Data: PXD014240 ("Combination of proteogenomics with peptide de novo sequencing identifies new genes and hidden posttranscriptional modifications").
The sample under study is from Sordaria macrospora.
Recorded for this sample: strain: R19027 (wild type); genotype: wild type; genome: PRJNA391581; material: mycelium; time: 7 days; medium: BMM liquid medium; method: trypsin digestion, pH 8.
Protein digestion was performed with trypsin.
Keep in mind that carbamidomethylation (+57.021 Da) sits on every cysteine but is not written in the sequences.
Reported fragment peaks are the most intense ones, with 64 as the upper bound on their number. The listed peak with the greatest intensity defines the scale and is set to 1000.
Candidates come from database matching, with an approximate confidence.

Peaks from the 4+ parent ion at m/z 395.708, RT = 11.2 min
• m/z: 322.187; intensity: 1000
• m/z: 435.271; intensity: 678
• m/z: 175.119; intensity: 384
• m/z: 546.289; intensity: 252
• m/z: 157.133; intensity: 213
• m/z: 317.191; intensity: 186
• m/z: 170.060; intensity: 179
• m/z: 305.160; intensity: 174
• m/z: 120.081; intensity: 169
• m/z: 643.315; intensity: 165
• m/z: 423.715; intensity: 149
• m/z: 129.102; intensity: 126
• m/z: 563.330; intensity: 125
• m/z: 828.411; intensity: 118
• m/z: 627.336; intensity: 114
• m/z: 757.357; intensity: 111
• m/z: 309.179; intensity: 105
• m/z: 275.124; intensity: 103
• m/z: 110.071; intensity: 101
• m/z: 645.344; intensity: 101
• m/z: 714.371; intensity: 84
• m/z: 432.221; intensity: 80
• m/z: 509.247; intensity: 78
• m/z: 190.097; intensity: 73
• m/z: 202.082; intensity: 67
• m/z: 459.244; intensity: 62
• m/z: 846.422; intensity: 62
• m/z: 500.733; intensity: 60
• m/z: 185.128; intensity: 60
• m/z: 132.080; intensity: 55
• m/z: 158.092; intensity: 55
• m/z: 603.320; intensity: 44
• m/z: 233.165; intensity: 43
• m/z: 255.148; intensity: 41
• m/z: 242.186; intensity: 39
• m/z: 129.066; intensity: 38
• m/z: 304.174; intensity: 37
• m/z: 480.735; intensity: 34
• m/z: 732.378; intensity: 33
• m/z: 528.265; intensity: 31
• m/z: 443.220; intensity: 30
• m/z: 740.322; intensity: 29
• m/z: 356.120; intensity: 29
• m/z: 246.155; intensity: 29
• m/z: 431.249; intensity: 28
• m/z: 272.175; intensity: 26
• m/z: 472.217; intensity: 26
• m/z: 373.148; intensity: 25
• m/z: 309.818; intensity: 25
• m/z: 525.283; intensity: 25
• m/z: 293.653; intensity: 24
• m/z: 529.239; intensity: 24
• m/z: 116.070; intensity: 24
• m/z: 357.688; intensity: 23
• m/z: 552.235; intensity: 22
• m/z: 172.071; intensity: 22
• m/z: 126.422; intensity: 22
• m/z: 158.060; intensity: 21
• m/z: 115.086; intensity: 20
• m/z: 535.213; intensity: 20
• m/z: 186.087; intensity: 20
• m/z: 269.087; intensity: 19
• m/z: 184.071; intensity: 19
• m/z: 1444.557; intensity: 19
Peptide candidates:
1. ALHHSVSNNGQIFR | high
Formula: C68H106N24O20; Calculated mass: 1578.8015 Da; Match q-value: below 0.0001; Species: Sordaria macrospora; Measured neutral mass: 1578.803 Da
Assignments: 110.071 is imm(H) | 120.081 is imm(F) | 157.133 is a2 | 158.092 is y1-NH3 | 172.071 is internal-NG | 175.119 is y1 | 184.071 is internal-SN-H2O | 185.128 is b2 | 186.087 is internal-GQ | 202.082 is internal-SN | 275.124 is internal-HH | 304.174 is b3-H2O | 305.160 is y2-NH3 | 322.187 is b3 | 357.688 is b7-H2O++ | 373.148 is internal-SNNG | 423.715 is b8++ | 431.249 is a4 | 435.271 is y3 | 459.244 is b4 | 472.217 is b9-NH3++ | 480.735 is b9++ | 500.733 is b10-NH3++ | 509.247 is b10++ | 528.265 is b5-H2O | 563.330 is y4 | 603.320 is y5-NH3 | 627.336 is b6-H2O | 645.344 is b6 | 714.371 is b7-H2O | 732.378 is b7 | 828.411 is b8-H2O | 846.422 is b8
Likely co-fragmented peptide: WLKNPNDAAR (3+), giving 246.155 is y2 | 317.191 is y3 | 432.221 is y4 | 643.315 is y6 | 757.357 is y7